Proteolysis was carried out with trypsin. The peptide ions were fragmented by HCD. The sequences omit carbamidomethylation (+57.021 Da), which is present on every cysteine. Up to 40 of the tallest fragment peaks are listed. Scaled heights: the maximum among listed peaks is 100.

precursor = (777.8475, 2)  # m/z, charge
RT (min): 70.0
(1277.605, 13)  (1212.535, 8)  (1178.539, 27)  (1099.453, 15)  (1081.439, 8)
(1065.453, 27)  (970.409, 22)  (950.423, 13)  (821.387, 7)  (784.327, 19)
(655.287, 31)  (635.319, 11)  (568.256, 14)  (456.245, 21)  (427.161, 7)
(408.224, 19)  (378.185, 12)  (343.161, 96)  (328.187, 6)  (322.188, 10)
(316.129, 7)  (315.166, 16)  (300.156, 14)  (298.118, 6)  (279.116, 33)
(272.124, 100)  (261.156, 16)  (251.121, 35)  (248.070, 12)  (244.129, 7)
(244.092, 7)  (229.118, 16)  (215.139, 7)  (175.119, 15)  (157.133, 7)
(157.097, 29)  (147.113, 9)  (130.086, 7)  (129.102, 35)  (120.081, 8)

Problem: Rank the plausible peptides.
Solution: {"(carb)-LDALEWESCFNK": "99%"}

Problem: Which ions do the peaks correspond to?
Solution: {"imm. F": 120.081, "a1": 129.102, "y1-NH3": 130.086, "y1": 147.113, "b1": 157.097, "a2": 244.129, "int SC": 248.070, "y2": 261.156, "b2": 272.124, "int EW-H2O": 298.118, "int DAL": 300.156, "a3": 315.166, "int EW": 316.129, "b3": 343.161, "y3": 408.224, "b4": 456.245, "y4": 568.256, "y5": 655.287, "y6": 784.327, "y7": 970.409, "y8-H2O": 1081.439, "y8": 1099.453, "y9": 1212.535}

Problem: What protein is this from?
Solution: Golgi-specific brefeldin A-resistance guanine nucleotide exchange factor 1 (GBF1, Q92538), residues 1581 to 1592.

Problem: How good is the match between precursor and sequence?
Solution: By calculation the m/z is 777.8483, which means an error of -1.0 ppm.